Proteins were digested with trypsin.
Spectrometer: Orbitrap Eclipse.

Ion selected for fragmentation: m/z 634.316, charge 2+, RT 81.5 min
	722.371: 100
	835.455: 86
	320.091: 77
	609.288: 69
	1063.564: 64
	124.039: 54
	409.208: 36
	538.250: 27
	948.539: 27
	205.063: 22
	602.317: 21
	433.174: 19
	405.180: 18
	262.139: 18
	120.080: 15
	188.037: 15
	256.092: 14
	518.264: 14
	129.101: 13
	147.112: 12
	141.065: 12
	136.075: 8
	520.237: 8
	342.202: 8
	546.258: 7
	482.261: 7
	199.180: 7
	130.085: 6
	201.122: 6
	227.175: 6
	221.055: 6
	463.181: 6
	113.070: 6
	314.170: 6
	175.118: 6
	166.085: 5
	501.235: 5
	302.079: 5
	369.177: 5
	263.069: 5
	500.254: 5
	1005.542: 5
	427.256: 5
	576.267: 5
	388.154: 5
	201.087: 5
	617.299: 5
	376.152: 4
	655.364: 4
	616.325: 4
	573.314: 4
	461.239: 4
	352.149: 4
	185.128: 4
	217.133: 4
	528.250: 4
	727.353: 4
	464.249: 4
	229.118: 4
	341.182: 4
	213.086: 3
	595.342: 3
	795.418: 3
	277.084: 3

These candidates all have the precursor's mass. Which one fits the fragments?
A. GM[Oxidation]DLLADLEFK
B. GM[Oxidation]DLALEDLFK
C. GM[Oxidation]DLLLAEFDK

Candidate C. Matched b and y ions stand at 10 for A, 8 for B and 13 for C.

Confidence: 99%
Peak assignments: 120.080 = Imm-F, 129.101 = y1-H2O, 130.085 = y1-NH3, 141.065 = b2-CH4SO, 147.112 = y1, 185.128 = internal LA, 199.180 = internal LL-CO, 201.087 = internal AE, 201.122 = internal DL-CO, 205.063 = b2, 227.175 = internal LL, 229.118 = internal DL, 256.092 = b3-CH4SO, 262.139 = y2, 263.069 = internal M[Oxidation]D, 302.079 = b3-H2O, 314.170 = internal LAE, 320.091 = b3, 342.202 = internal DLL, 369.177 = b4-CH4SO, 376.152 = internal M[Oxidation]DL, 405.180 = a4, 409.208 = y3, 427.256 = internal LLAE, 433.174 = b4, 461.239 = internal LAEF, 463.181 = internal AEFD, 482.261 = b5-CH4SO, 518.264 = a5, 520.237 = y4-H2O, 528.250 = b5-H2O, 538.250 = y4, 546.258 = b5, 595.342 = b6-CH4SO, 602.317 = precursor-CH4SO++, 609.288 = y5, 722.371 = y6, 835.455 = y7, 948.539 = y8, 1063.564 = y9